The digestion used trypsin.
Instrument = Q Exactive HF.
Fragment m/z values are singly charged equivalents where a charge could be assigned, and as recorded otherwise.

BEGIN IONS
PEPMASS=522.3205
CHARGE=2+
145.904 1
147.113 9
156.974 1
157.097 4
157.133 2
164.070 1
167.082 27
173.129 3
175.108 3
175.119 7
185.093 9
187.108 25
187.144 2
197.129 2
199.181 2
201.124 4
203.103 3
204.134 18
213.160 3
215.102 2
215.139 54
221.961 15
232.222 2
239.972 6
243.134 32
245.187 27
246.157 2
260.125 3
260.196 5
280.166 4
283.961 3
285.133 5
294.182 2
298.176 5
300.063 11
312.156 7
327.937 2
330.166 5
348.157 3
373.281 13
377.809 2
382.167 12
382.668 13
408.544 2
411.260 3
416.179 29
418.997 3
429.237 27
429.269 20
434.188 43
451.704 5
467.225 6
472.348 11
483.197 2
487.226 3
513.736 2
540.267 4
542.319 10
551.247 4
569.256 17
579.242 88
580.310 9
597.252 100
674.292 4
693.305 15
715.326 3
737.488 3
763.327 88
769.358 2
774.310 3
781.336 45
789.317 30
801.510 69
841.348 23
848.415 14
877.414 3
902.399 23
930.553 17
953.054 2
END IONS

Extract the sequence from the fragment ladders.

With a charge of 2+, the precursor at m/z 522.3205 amounts to 1042.626 Da as a neutral molecule.

y series | from C-terminus | start H2O + H+ (19.018):
y1 147.113: +128.095 = K
y2 260.196: +113.083 = L/I
y3 373.281: +113.085 = L/I
y4 472.348: +99.067 = V
y? 801.510: +329.162 = a gap of unknown composition
y? 930.553: +129.043 = E
Last y ion to whole peptide (MH+): 113.08 = L/I

Sequence with mass gaps: LE(329.162 Da)VLLK. Any L could be I.

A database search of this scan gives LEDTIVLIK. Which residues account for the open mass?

DTI accounts for the 329.162 gap (calc. 329.159).
The whole peptide comes to 1042.627 Da, against 1042.626 measured.

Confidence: 99%
Fragment annotation: y1 147.113 | y2 260.196 | y3 373.281 | y4 472.348 | y7 801.510 | y8 930.553 | b2 243.134 | a2 215.139 | a3 330.166